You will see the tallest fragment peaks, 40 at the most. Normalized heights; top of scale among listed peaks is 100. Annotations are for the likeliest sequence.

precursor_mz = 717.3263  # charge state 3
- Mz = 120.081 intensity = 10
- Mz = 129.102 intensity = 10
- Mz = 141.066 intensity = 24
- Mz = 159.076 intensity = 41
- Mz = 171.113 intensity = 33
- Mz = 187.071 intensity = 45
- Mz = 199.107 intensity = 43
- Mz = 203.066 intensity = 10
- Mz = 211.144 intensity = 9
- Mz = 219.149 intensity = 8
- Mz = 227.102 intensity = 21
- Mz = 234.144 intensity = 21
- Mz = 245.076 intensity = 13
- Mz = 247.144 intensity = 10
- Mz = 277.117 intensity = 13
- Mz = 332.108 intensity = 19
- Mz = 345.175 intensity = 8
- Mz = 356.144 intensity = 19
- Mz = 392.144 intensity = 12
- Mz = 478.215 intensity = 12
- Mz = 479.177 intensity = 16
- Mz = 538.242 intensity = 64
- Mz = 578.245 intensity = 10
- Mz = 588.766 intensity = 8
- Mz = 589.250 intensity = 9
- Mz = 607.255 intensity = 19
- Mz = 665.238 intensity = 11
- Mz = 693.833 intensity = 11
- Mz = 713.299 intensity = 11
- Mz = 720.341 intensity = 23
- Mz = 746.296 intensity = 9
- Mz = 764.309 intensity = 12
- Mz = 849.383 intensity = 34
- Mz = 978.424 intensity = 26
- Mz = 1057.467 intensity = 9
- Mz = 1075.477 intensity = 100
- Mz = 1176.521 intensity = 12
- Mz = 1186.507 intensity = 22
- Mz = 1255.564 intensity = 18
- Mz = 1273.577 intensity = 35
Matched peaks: immonium F at 120.08, y1-H2O at 129.10, a2 at 159.08, internal PT-CO at 171.11, b2 at 187.07, internal PT at 199.11, internal SD at 203.07, internal LP at 211.14, internal FV-CO at 219.15, internal PE at 227.10, y2 at 234.14, internal DE at 245.08, internal FV at 247.14, internal EF at 277.12, internal ESD at 332.11, y3-H2O at 345.18, internal PEE at 356.14, internal DEF at 392.14, y4 at 478.22, internal SDEF at 479.18, y9^2 at 538.24, y10^2 at 588.77, y5-H2O at 589.25, y5 at 607.26, b6 at 665.24, y12^2 at 693.83, internal PEELED at 713.30, y6 at 720.34, b7-H2O at 746.30, b7 at 764.31, y7 at 849.38, y8 at 978.42, y10 at 1176.52, y11-H2O at 1255.56, y11 at 1273.58
Sequence: GESDEFVLPTPEELEDESK (99%)
Modified residues: none | Formula: C92H140N20O39 | Theoretical neutral mass: 2148.9587 Da | Precursor mass error: -0.7 ppm | Matched intensity: 80% | Backbone bonds with an ion: 12 of 18 | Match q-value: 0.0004 | Observed mass: 2148.957 Da | Termini: one end was not made by the enzyme | Residues whose order the peaks leave open: G1-E2, S3-F6, D16-E17, S18-K19

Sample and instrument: This sample is of Marchantia polymorpha origin. The digestion used trypsin. The fragmentation method was HCD, and the measurements were made on Orbitrap Exploris 480.